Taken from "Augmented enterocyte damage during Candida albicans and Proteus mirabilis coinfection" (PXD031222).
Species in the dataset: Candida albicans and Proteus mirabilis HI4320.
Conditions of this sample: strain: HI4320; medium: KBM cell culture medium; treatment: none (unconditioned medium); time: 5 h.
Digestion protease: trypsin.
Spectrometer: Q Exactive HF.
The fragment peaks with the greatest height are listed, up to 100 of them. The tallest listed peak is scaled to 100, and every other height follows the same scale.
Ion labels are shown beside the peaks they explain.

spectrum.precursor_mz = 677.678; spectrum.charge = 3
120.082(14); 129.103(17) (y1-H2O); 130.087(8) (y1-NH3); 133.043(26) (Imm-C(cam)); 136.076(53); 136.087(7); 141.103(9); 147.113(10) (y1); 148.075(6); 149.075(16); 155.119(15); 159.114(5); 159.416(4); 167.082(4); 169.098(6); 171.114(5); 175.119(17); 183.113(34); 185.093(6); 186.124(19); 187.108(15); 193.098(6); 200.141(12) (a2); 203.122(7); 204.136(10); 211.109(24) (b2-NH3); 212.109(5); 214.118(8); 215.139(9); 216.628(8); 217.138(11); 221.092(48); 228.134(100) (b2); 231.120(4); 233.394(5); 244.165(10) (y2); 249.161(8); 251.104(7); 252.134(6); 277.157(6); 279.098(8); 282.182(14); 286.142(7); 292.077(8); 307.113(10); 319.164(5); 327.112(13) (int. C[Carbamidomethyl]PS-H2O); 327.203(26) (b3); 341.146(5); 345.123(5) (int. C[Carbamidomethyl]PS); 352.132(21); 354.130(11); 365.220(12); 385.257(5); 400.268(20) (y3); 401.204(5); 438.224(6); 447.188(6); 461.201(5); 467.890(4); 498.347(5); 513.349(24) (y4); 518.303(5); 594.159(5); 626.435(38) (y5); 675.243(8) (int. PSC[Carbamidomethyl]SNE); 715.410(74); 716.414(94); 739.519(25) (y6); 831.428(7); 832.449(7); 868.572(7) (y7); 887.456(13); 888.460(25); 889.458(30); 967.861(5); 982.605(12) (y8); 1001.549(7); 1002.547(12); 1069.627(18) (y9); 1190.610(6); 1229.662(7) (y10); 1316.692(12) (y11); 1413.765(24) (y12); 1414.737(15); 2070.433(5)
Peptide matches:
#1 LNVMC[Carbamidomethyl]PSC[Carbamidomethyl]SNEIIIRPK - 0.99
Mods: carbamidomethylation on C5 and carbamidomethylation on C8; Calculated monoisotopic mass: 2030.0111 Da; Share of listed intensity explained: 35%; Protein: DNA topoisomerase (traE, B1VJ64); Organism: Proteus mirabilis; Neutral mass: 2030.012 Da; Order not shown by the fragments: L1-N2, M4-C5